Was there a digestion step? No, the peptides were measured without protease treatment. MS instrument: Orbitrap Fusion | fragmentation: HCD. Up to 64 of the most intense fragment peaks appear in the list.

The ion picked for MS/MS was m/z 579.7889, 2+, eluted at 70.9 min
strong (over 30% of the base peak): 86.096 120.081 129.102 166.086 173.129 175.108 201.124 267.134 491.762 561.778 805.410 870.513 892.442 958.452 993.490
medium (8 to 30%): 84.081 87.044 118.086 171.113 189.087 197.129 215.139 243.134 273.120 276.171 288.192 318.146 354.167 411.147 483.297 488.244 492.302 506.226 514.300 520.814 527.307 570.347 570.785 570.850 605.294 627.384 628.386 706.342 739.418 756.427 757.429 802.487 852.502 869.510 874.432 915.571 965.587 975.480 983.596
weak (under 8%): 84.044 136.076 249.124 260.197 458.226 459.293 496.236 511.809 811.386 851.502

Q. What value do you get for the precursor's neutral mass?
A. Mass (neutral) 1157.563 Da, computed as (m/z − 1.00728) × 2.

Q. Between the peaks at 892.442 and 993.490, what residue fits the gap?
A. gap=101.048; residue=threonine (T); residue mass=101.048

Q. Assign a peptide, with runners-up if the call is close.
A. SLFKDDVSTF - 0.99

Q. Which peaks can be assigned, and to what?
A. immonium K-17 at 84.081; immonium L/I at 86.096; immonium F at 120.081; y1 at 166.086; a2 at 173.129; ST internal at 189.087; b2 at 201.124; y2-18 at 249.124; y2 at 267.134; FK internal at 276.171; y3 at 354.167; KDDV internal at 458.226; b9-18^2+ at 488.244; FKDD internal at 506.226; parent-18^2+ at 570.785; b6 at 706.342; b7 at 805.410; y7 at 811.386; b8-18 at 874.432; b8 at 892.442; y8 at 958.452; b9-18 at 975.480; b9 at 993.490

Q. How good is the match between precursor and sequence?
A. Since the calculated m/z is 579.7875, the error works out to +2.4 ppm.

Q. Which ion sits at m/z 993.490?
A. The ion b9 accounts for m/z 993.490: the first 9 residues (SLFKDDVST), charge 1+.

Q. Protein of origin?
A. Transcription initiation factor TFIID subunit 8 (TAF8, Q7Z7C8), residues 202 to 211.

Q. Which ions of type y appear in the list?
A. y1, y2, y3, y7 and y8.